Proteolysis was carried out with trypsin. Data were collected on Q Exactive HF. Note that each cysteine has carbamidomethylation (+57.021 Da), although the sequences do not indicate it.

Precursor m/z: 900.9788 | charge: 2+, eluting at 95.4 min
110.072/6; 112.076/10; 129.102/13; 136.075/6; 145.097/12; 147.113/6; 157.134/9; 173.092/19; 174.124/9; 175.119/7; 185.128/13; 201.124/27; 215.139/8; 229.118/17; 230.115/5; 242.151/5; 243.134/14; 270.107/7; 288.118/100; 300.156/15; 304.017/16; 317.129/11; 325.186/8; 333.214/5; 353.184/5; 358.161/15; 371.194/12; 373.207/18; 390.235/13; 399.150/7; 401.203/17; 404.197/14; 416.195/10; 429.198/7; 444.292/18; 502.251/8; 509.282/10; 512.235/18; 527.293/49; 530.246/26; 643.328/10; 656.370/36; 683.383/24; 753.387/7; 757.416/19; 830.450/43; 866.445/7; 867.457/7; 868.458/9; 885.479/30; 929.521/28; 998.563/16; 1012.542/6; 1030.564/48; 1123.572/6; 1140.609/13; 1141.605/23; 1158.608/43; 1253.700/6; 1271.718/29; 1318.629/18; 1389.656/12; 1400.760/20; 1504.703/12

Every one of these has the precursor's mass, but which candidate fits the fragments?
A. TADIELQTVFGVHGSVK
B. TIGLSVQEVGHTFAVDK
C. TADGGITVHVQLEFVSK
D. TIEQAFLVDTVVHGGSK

Answer: A

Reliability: confident, 99%
Labelled peaks: 147.113 = y1, 333.214 = y3, 390.235 = y4, 527.293 = y5, 683.383 = y7, 830.450 = y8, 929.521 = y9, 1030.564 = y10, 1271.718 = y12, 1400.760 = y13, 757.416 = y14++, 173.092 = b2, 288.118 = b3, 401.203 = b4, 530.246 = b5, 643.328 = b6, 129.102 = y1-H2O, 373.207 = y4-NH3, 509.282 = y5-H2O, 1140.609 = y11-H2O, 1141.605 = y11-NH3, 1253.700 = y12-H2O, 270.107 = b3-H2O, 512.235 = b5-H2O, 145.097 = a2, 502.251 = a5, 201.124 = TV internal, 215.139 = IE-CO internal, 229.118 = DI internal, 230.115 = QT internal, 242.151 = LQ internal, 243.134 = IE internal, 300.156 = ADI internal, 353.184 = ELQ-H2O internal, 358.161 = DIE internal, 371.194 = ELQ internal, 429.198 = ADIE internal, 110.072 = imm H